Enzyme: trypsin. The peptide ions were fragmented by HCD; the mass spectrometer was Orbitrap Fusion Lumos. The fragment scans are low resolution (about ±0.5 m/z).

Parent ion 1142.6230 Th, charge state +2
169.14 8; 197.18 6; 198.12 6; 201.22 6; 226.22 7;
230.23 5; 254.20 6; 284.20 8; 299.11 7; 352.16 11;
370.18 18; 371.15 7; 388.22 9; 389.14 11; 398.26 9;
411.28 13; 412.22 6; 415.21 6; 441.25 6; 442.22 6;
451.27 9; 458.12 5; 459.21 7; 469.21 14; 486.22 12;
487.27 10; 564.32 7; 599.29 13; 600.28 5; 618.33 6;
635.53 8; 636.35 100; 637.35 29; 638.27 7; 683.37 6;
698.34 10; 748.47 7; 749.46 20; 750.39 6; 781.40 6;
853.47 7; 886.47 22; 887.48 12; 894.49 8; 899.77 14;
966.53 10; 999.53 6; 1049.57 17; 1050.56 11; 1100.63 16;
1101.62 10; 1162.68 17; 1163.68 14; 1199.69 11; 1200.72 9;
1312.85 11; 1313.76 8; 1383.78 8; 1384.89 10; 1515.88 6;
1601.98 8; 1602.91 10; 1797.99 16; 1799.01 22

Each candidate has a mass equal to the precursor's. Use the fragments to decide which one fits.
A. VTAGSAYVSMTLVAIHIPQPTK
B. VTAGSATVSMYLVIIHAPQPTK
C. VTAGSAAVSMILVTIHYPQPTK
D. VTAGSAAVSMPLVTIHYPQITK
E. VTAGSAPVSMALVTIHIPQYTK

VTAGSAPVSMALVTIHIPQYTK, candidate E. How many b and y ions does each candidate match? 7 for A, 4 for B, 6 for C, 10 for D and 15 for E.

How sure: 0.99
Assigned peaks: 411.28 y3; 636.35 y5; 749.46 y6; 886.47 y7; 999.53 y8; 1100.63 y9; 1199.69 y10; 1312.85 y11; 1383.78 y12; 1601.98 y14; 1797.99 y16; 899.77 y16++; 201.22 b2; 487.27 b6; 683.37 b8; 230.23 y2-H2O; 618.33 y5-H2O; 254.20 b3-H2O; 398.26 b5-H2O; 469.21 b6-H2O; 388.22 a5; 459.21 a6; 637.35 y5 isotope; 750.39 y6 isotope; 887.48 y7 isotope; 1101.62 y9 isotope; 1200.72 y10 isotope; 1313.76 y11 isotope